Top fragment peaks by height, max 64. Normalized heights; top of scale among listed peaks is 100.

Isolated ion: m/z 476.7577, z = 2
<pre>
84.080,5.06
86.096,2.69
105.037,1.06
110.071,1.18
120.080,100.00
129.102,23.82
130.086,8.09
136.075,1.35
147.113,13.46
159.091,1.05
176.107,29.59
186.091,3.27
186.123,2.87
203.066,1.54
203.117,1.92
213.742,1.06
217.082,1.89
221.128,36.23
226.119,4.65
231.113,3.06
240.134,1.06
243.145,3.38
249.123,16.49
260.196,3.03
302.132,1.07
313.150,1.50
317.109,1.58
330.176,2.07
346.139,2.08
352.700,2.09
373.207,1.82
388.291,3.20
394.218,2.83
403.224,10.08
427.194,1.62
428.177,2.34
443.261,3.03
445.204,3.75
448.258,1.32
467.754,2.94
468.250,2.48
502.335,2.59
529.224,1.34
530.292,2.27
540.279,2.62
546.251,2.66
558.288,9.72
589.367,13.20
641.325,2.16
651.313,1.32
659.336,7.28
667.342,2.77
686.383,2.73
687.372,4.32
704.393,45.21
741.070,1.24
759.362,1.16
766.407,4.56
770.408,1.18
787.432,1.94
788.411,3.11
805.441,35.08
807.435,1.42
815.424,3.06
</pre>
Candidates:
1) FTDSNKIK (very high)
Molecular formula: C42H69N11O14
Error: -1.8 ppm
Intensity explained: 78%
Cleavages seen: 7 of 7
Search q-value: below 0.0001
Order not fixed by the main ion series: none
Fragment matches:
- Imm-F, 120.080
- y6, 704.393
- a2, 221.128
- y7, 805.441
- y1-H2O, 129.102
- b2, 249.123
- y1, 147.113
- y5, 589.367
- y7 2+, 403.224
- y1-NH3, 130.086
- Imm-K-NH3, 84.080
- y6-NH3, 687.372
- internal DSNK, 445.204
- internal NK, 243.145
- y3, 388.291
- y7-NH3, 788.411
- b2-H2O, 231.113
- y2, 260.196
- internal SNKI, 443.261
- parent-H2O 2+, 467.754
- y7-H2O 2+, 394.218
- y6-H2O, 686.383
- Imm-L/I, 86.096
- y4, 502.335
- parent-NH3 2+, 468.250
- y6 2+, 352.700
- b3-H2O, 346.139
- internal SNK, 330.176
- y7-H2O, 787.432
- internal TD, 217.082
- internal DSN, 317.109
- internal DS, 203.066

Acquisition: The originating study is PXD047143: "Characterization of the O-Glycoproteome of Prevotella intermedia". Sample from Prevotella intermedia ATCC 25611 = DSM 20706. Sample conditions: strain: ATCC 25611. Proteins were cut into peptides with trypsin. Acquisition was done on Orbitrap Fusion Lumos.